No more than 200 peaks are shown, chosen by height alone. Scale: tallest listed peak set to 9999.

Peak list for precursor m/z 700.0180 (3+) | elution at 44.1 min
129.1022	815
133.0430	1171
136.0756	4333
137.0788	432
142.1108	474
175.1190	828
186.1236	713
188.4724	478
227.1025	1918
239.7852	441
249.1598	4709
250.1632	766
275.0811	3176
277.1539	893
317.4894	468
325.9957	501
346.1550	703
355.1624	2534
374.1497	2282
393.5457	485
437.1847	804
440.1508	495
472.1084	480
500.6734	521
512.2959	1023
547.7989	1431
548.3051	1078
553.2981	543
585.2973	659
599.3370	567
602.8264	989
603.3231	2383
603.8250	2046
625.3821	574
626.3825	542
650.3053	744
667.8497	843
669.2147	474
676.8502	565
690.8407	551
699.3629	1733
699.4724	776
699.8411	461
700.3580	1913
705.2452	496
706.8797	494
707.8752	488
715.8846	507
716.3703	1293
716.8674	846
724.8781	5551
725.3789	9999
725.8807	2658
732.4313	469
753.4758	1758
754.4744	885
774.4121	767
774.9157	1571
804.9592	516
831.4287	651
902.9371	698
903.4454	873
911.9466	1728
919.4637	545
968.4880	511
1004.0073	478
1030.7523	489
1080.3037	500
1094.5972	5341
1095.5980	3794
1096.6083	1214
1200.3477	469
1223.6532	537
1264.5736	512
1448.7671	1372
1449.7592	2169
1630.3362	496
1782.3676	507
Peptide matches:
1. YLC[Carbamidomethyl]NVPEQPEDKIHTVR	99%
Mods: carbamidomethylation on C3
Chemical formula: C91H144N26O29S
Precursor error: +0.4 ppm
Explained intensity: 62%
Cleavages seen: 9 of 16
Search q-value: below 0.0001
Protein match: Long-chain fatty acid transport protein 5 (Slc27a5, Q4LDG0)
Organism: Mus musculus
Neutral mass: 2097.032 Da
Annotation:
ion	m/z
y12(2+)	724.88
y9	1094.60
a2	249.16
Imm-Y	136.08
y9 M+1	1095.60
int C[Carbamidomethyl]N	275.08
int PEQ	355.16
y10-NH3(2+)	603.32
int C[Carbamidomethyl]NV	374.15
y12 M+1	1449.76
y10-NH3(2+) M+1	603.83
int PE	227.10
y6	753.48
y9(2+)	547.80
y12	1448.77
y12-NH3(2+)	716.37
y9 M+2	1096.61
Imm-C(cam)	133.04
y9(2+) M+1	548.31
y4	512.30
y10-H2O(2+)	602.83
b2	277.15
y6 M+1	754.47
y15-NH3(2+) M+1	903.45
y12-NH3(2+) M+1	716.87
y11-NH3(2+)	667.85
y1	175.12
b3	437.18
y13(2+)	774.41
a2 M+1	250.16
b5	650.31
y15-NH3(2+)	902.94
y14(2+)	831.43
y5	625.38
y12-H2O(2+)	715.88
Imm-Y M+1	137.08

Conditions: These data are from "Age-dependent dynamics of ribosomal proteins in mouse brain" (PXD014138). Species: Mus musculus. Protein digestion was performed with trypsin. Instrument for these spectra: Orbitrap Fusion.